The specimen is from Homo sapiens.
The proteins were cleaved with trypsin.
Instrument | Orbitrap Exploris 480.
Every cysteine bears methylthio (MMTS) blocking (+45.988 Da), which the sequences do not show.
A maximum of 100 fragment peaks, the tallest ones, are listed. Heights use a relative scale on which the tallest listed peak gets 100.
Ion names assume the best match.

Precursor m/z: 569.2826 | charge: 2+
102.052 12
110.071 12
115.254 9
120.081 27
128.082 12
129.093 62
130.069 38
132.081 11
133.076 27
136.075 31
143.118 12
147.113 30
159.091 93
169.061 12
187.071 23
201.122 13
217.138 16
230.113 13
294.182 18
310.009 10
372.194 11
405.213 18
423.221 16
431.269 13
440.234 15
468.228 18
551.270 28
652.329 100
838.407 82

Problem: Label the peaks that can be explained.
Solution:
147.113,y1 +K
294.182,y2 +F
423.221,y3 +E
652.329,y5 +TQ
838.407,y6 +W
187.071,b2 +EG
405.213,y3-H2O
169.061,b2-H2O
468.228,b4-H2O
230.113,int TQ
120.081,immonium F
159.091,immonium W

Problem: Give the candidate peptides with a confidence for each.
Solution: EGLWTQEFK (99%)

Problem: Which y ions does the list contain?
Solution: y1, y2, y3, y5 and y6.

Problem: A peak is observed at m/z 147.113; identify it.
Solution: At m/z 147.113: y1, corresponding to the last residue (K), charge 1+.